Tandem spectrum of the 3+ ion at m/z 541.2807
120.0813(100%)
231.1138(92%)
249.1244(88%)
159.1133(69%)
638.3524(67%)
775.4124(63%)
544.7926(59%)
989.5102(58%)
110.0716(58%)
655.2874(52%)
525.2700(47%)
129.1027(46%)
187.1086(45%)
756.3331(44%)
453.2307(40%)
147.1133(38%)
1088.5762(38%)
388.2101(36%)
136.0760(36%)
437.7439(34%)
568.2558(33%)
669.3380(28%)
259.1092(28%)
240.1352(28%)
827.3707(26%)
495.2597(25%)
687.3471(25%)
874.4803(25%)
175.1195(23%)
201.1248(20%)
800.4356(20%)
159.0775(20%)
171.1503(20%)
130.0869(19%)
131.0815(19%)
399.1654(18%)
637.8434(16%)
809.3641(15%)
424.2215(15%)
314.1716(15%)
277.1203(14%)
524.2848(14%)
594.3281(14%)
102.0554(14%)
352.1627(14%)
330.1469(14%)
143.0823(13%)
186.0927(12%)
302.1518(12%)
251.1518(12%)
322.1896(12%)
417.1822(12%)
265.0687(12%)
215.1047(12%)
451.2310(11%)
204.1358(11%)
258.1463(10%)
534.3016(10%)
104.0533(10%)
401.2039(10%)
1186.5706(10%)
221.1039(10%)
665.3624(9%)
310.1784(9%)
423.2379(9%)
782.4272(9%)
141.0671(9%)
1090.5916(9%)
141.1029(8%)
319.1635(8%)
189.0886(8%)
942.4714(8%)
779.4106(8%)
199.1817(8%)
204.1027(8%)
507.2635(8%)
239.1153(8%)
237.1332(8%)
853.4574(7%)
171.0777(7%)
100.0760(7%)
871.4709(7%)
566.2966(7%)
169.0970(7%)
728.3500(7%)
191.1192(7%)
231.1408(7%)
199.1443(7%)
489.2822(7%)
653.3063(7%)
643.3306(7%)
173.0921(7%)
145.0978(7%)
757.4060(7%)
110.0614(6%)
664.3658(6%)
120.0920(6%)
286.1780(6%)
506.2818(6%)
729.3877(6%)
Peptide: EFASVVDVHLTGGYK
ID confidence: 0.99
Mods: none | Formula: C74H112N18O23 | Theoretical neutral mass: 1620.8148 Da | Precursor mass error: +3.4 ppm | Explained intensity: 62% | From protein: Peroxisomal hydratase-dehydrogenase-epimerase (FOX2, Q02207) | Position in protein: 116-130 | Neutral mass: 1620.820 Da | Stretches of unproven order: E1-F2
Peak labels:
147.1133 → y1
310.1784 → y2
424.2215 → y4
525.2700 → y5
638.3524 → y6
775.4124 → y7
388.2101 → y7++
874.4803 → y8
437.7439 → y8++
989.5102 → y9
495.2597 → y9++
1088.5762 → y10
544.7926 → y10++
594.3281 → y11++
637.8434 → y12++
277.1203 → b2
129.1027 → y1-H2O
130.0869 → y1-NH3
204.1027 → y4-NH3++
507.2635 → y5-H2O
757.4060 → y7-H2O
259.1092 → b2-H2O
330.1469 → b3-H2O
417.1822 → b4-H2O
102.0554 → a1
249.1244 → a2
131.0815 → int(AS-CO)
141.0671 → int(AS-H2O)
159.0775 → int(AS)
159.1133 → int(SV-CO)
169.0970 → int(SV-H2O)
171.1503 → int(VV-CO)
187.1086 → int(SV)
199.1443 → int(VV)
215.1047 → int(VD)
240.1352 → int(ASV-H2O)
251.1518 → int(HL)
258.1463 → int(ASV)
286.1780 → int(SVV)
314.1716 → int(VVD)
352.1627 → int(DVH)
401.2039 → int(SVVD)
451.2310 → int(VDVH)
110.0716 → immonium H
120.0813 → immonium F
136.0760 → immonium Y

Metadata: The sample was taken from Saccharomyces cerevisiae. Peptides were generated by digestion with trypsin.